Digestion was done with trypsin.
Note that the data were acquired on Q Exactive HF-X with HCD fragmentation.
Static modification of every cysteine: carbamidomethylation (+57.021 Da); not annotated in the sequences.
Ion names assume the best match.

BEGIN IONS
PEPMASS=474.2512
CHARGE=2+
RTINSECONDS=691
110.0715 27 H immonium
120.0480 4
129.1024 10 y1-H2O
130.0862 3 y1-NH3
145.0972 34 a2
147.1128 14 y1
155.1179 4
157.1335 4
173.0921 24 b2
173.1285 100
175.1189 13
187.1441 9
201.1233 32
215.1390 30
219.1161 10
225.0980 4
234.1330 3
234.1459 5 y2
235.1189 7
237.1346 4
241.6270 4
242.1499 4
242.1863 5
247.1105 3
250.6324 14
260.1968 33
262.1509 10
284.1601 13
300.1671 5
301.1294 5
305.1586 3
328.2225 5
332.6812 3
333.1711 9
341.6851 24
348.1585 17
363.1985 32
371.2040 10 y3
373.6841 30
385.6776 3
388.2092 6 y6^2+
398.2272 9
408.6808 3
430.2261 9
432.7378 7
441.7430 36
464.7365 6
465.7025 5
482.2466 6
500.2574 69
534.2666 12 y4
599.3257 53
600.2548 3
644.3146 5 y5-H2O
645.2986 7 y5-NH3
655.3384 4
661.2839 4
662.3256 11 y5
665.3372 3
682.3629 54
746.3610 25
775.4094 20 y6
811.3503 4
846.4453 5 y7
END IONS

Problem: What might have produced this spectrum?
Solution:
1. TALQYHSK (prob. 99%)

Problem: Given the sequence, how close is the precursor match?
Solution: The m/z calculates to 474.2509, so the error is +0.7 ppm.